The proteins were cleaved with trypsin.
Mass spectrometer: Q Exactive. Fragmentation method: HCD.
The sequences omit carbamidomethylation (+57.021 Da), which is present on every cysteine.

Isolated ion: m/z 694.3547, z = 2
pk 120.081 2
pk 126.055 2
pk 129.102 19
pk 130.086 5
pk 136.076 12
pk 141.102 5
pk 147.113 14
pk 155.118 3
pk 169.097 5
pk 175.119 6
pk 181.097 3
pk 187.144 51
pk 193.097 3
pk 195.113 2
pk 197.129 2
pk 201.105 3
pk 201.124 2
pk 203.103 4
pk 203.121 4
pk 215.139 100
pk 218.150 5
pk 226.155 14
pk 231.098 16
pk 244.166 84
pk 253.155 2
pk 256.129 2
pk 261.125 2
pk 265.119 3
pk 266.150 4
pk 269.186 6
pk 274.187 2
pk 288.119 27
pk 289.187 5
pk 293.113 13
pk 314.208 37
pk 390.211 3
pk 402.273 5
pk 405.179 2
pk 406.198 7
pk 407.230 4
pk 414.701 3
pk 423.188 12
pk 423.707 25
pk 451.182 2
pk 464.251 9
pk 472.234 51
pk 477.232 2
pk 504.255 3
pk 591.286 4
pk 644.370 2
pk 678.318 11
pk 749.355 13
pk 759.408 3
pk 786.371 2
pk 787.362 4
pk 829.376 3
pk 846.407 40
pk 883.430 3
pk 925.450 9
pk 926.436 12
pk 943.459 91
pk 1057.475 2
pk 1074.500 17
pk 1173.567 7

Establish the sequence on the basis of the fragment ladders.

Neutral precursor mass: 1386.695 Da, from m/z 694.3547 at charge 2+.

y ions read from the C-terminal end; the starting point is water plus a proton (19.018):
y1 175.119: +156.101 = R
y? 390.211: +215.092 = maybe N + T, or Q + S; order not shown
y? 504.255: +114.044 = N
y? 591.286: +87.031 = S
y? 678.318: +87.032 = S
y? 749.355: +71.037 = A
y? 846.407: +97.052 = P
y? 943.459: +97.052 = P
y? 1074.500: +131.041 = M
y? 1173.567: +99.067 = V
From the last y ion to the intact peptide (MH+): 214.14 = maybe L/I + T; order not shown

b ladder (N-terminus first), start = proton (1.007):
b2 215.139: +214.132 = maybe L/I + T; order not shown
b3 314.208: +99.069 = V

These steps get as far as [214.132 Da]VMPPASSN[215.092 Da]R, leaving the gaps open.

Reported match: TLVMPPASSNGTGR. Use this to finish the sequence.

214.132: TL, 214.132 by calculation
215.092: GTG, 215.091 by calculation
The whole peptide comes to 1386.693 Da, against 1386.695 measured.

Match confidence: 99%
Ion assignments: 141.102 PA-CO internal | 169.097 PA internal | 175.119 y1 | 187.144 a2 | 195.113 PP internal | 197.129 b2-H2O | 215.139 b2 | 256.129 PAS internal | 266.150 PPA internal | 314.208 b3 | 390.211 y4 | 414.701 y9-H2O 2+ | 423.707 y9 2+ | 472.234 y10 2+ | 504.255 y5 | 591.286 y6 | 678.318 y7 | 749.355 y8 | 829.376 y9-NH3 | 846.407 y9 | 925.450 y10-H2O | 926.436 y10-NH3 | 943.459 y10 | 1057.475 y11-NH3 | 1074.500 y11 | 1173.567 y12